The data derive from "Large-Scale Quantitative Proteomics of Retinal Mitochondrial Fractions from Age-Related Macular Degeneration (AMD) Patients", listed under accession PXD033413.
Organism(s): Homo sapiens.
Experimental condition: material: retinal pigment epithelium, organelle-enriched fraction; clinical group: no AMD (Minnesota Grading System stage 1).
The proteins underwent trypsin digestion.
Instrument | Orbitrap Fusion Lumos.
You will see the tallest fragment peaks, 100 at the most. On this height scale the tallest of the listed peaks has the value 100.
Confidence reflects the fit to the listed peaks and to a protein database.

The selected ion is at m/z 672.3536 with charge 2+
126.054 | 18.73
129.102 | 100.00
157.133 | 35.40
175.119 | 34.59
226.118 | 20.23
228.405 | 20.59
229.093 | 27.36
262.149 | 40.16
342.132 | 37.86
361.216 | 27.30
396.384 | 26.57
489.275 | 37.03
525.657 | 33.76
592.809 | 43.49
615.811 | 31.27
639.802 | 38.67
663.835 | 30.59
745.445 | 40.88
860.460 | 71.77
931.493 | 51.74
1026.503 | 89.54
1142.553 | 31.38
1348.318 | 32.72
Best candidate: LANNADKQQVSR (near certain, 99%)
Mods: none; Calculated monoisotopic mass: 1342.6953 Da; Mass error: -2.0 ppm; Intensity explained: 45%; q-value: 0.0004; Neutral mass: 1342.693 Da
Peak labels: y1 = 175.119 | y2 = 262.149 | y3 = 361.216 | y4 = 489.275 | y7 = 860.460 | y8 = 931.493 | y11++ = 615.811 | y10-NH3 = 1142.553 | a2 = 157.133 | p-NH3++ = 663.835 | internal-NN = 229.093